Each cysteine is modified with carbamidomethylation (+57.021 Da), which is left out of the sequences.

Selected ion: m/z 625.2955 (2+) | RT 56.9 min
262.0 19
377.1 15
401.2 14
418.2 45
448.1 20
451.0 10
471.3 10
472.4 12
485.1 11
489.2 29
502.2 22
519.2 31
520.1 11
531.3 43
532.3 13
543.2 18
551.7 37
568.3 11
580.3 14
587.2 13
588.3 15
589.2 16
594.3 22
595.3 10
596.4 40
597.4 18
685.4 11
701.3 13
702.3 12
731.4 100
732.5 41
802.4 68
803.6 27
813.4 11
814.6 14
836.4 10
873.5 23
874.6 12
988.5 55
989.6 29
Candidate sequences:
  NM[+15.9949]DAALSINRE - 0.95
Calculated monoisotopic mass: 1248.5769 Da | Mass error: -0.3 ppm | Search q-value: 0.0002 | Taxon: Schizosaccharomyces pombe | Observed mass: 1248.576 Da | Order not fixed by the main ion series: L6-S7, N9-R10
Marked peaks: 731.4 [y6+]; 802.4 [y7+]; 988.5 [y9+]; 418.2 [y3+]; 531.3 [y4+]; 732.5 [y6+ M+1]; 551.7 [b10++]; 519.2 [b5+]; 989.6 [y9+ M+1]; 873.5 [y8+]; 502.2 [b5-NH3+]; 448.1 [b4+]; 262.0 [b2+]; 377.1 [b3+]; 401.2 [y3-NH3+]; 532.3 [y4+ M+1]; 701.3 [b7-H2O+]; 874.6 [y8+ M+1]; 520.1 [b5+ M+1]; 568.3 [y10++]

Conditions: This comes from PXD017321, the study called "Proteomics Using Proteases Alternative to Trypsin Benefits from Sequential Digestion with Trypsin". Sampled organism(s): Schizosaccharomyces pombe OY26. The sample: strain: oy26; material: whole cell lysate; extract: in-gel digest with GluC. Protease used: Glu-C. Run on LTQ Orbitrap Elite, fragmented with CID. The fragment scans are low resolution (about ±0.5 m/z).